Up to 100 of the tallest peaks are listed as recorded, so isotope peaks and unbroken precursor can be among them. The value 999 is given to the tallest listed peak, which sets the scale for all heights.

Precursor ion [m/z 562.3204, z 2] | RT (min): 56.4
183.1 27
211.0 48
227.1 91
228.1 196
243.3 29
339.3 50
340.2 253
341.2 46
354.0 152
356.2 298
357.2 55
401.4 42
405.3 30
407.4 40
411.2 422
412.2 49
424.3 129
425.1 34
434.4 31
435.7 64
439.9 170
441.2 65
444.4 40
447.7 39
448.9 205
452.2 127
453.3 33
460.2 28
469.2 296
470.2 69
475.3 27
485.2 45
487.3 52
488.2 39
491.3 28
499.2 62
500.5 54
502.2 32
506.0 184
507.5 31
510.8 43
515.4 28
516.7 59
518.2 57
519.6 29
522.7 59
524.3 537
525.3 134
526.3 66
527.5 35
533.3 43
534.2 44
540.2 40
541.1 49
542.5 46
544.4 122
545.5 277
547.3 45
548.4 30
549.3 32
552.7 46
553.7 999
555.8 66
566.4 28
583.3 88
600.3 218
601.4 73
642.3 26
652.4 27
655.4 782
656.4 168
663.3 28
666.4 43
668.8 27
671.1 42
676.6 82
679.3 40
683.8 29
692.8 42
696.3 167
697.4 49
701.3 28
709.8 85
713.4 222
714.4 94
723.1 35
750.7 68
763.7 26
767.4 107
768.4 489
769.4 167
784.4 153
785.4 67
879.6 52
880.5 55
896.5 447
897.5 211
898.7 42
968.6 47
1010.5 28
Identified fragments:
y2 +AH: 227.1
y3 +L: 340.2
y4 +A: 411.2
y5 +L: 524.3
y6 +M: 655.4
y7 +L: 768.4
y8 +Q: 896.5
y8 2+: 448.9
y9 +N: 1010.5
y9 2+: 506.0
b2 +LN: 228.1
b3 +Q: 356.2
b4 +L: 469.2
b5 +M: 600.3
b6 +L: 713.4
b7 +A: 784.4
b9 +LA: 968.6
b2-NH3: 211.0
b4-NH3: 452.2
b5-NH3: 583.3
b6-NH3: 696.3
b7-NH3: 767.4
b8-NH3: 880.5
a4: 441.2
precursor-H2O 2+: 553.7
b3 isotope: 357.2
y4 isotope: 412.2
b4-NH3 isotope: 453.3
b4 isotope: 470.2
y5 isotope: 525.3
b5 isotope: 601.4
y6 isotope: 656.4
b6-NH3 isotope: 697.4
b6 isotope: 714.4
y7 isotope: 769.4
b7 isotope: 785.4
Best candidate: LNQLMLALAH
Assignment confidence: 99%
Calculated mass: 1122.6219 Da | Mass error: +3.8 ppm | Matched intensity: 68% | Cleavages seen: 9 of 9 | Protein match: Chaperone protein HtpG (htpG, A0A1E7YLV1) | Position in protein: 619-628 | Precursor neutral mass: 1122.626 Da | Order not fixed by the main ion series: none

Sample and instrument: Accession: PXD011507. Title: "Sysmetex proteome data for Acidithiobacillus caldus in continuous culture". The sample comes from Acidithiobacillus caldus. enzyme=trypsin. The fragmentation method was CID, and the measurements were made on LTQ Orbitrap Elite. Fragments were measured at unit resolution, so match them within 0.5 m/z.